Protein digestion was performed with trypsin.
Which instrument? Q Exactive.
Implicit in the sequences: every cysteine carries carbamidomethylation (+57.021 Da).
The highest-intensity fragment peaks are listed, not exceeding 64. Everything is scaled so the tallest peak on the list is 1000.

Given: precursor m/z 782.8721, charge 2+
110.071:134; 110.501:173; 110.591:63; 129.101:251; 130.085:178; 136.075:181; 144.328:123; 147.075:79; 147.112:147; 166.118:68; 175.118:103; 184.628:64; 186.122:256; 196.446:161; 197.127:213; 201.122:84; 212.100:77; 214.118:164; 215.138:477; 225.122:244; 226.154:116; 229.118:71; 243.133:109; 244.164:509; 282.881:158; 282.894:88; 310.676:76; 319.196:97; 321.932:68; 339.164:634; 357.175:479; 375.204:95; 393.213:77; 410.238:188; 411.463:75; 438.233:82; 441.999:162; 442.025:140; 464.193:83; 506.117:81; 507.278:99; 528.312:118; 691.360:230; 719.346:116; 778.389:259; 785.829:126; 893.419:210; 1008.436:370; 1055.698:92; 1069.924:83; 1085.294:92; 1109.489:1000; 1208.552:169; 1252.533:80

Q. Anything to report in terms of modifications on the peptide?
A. None.

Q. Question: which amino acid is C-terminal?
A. Lysine, K.

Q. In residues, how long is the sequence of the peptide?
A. 15 amino acid residues.

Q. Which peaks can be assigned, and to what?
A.
* 147.112 = y1+ +K
* 319.196 = y3+ +AT
* 507.278 = y5+ +ST
* 691.360 = y7+ +PS
* 778.389 = y8+ +S
* 893.419 = y9+ +D
* 1008.436 = y10+ +D
* 1109.489 = y11+ +T
* 1208.552 = y12+ +V
* 243.133 = b2+ +EL
* 357.175 = b3+ +N
* 129.101 = y1-H2O+
* 130.085 = y1-NH3+
* 225.122 = b2-H2O+
* 339.164 = b3-H2O+
* 438.233 = b4-H2O+
* 215.138 = a2+
* 186.122 = int NV-CO
* 201.122 = int VT
* 214.118 = int NV

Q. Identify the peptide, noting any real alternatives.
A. ELNVTDDSPSSTATK
Assignment confidence: high, 99%

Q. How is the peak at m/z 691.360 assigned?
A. At m/z 691.360: y7+, corresponding to the last 7 residues (PSSTATK), charge 1+.

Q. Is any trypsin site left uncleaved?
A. Missed sites: 0.

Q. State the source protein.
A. Phosphatidylinositol 4,5-bisphosphate 5-phosphatase A (INPP5J, A0A671UWM9), residues 534 to 548.